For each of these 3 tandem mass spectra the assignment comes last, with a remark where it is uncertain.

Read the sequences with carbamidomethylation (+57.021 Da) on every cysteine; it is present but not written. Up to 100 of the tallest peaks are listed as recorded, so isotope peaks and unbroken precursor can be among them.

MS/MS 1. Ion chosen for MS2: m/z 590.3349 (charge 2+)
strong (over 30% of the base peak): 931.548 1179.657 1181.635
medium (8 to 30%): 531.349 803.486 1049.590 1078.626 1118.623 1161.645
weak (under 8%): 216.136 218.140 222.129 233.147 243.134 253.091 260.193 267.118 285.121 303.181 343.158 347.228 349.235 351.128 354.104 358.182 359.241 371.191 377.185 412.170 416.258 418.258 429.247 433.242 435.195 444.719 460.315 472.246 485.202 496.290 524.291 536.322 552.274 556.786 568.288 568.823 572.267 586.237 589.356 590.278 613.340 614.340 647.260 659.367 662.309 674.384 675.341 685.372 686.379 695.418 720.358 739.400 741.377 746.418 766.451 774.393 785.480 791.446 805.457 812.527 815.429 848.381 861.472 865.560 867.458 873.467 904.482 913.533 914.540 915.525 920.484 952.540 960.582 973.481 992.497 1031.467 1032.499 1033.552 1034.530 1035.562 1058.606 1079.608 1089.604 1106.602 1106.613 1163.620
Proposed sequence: TFQK(hib)EISLK
Estimated confidence: probable
Protein's organism: Mus musculus | Order not shown by the fragments: K4-E5
Fragment matches:
| m/z | ion |
|---|---|
| 260.19 | y2 |
| 347.23 | y3 |
| 377.19 | b3 |
| 460.32 | y4 |
| 720.36 | b5 |
| 785.48 | y6-H2O |
| 803.49 | y6 |
| 815.43 | b6-H2O |
| 913.53 | y7-H2O |
| 920.48 | b7 |
| 931.55 | y7 |
| 1033.55 | b8 |
| 1078.63 | y8 |
| 1179.66 | parent |

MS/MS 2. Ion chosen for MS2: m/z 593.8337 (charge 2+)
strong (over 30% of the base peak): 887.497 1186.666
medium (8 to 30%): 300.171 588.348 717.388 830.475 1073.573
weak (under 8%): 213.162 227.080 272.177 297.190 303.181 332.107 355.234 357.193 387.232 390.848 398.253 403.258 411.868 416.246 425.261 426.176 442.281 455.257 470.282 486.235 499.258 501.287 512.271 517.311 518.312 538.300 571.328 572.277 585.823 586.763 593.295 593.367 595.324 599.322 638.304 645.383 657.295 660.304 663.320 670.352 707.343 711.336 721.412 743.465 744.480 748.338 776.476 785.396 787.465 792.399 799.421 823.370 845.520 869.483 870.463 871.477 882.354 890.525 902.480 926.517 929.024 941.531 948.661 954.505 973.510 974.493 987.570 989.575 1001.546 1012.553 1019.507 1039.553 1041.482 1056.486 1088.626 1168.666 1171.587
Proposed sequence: LWGLEAQK(hib)R
Estimated confidence: probable
Protein's organism: Mus musculus | Order not shown by the fragments: Q7-K8
Fragment matches:
| m/z | ion |
|---|---|
| 272.18 | a2 |
| 300.17 | b2 |
| 357.19 | b3 |
| 442.28 | a4 |
| 470.28 | b4 |
| 486.24 | int. WGLE |
| 517.31 | y3 |
| 571.33 | a5 |
| 588.35 | y4 |
| 599.32 | b5 |
| 670.35 | b6 |
| 717.39 | y5 |
| 830.48 | y6 |
| 869.48 | y7-H2O |
| 870.46 | y7-NH3 |
| 887.50 | y7 |
| 1012.55 | b8 |
| 1073.57 | y8 |
| 1186.67 | parent |

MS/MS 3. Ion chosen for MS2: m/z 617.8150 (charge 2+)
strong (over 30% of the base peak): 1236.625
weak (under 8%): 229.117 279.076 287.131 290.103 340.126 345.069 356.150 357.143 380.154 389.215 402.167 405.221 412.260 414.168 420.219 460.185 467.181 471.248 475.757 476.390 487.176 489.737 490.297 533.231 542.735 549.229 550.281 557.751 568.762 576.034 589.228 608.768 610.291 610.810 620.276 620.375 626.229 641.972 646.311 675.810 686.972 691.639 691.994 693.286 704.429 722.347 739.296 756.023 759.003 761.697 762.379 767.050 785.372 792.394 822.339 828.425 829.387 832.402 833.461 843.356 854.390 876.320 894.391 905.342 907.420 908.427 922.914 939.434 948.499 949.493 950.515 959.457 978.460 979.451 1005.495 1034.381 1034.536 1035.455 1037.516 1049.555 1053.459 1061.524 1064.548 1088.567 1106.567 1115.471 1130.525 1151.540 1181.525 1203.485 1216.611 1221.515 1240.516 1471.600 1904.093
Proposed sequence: GAGTDEK(hib)TLTR
Estimated confidence: uncertain
Fragment matches:
| m/z | ion |
|---|---|
| 287.13 | b4 |
| 402.17 | b5 |
| 490.30 | y4 |
| 704.43 | y5 |
| 833.46 | y6 |
| 948.50 | y7 |
| 959.46 | b9 |
| 1049.56 | y8 |
| 1088.57 | y9-H2O |
| 1106.57 | y9 |

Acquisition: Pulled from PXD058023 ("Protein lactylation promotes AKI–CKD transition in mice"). This one is from Mus musculus. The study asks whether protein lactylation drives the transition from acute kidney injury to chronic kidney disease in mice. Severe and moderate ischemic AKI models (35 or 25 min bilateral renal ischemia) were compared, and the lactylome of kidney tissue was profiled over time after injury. Protease for the digest: trypsin. Instrument for these spectra: timsTOF Pro. These are deconvoluted peaks, so an ion of higher charge, the precursor included, can appear at its 1+ m/z.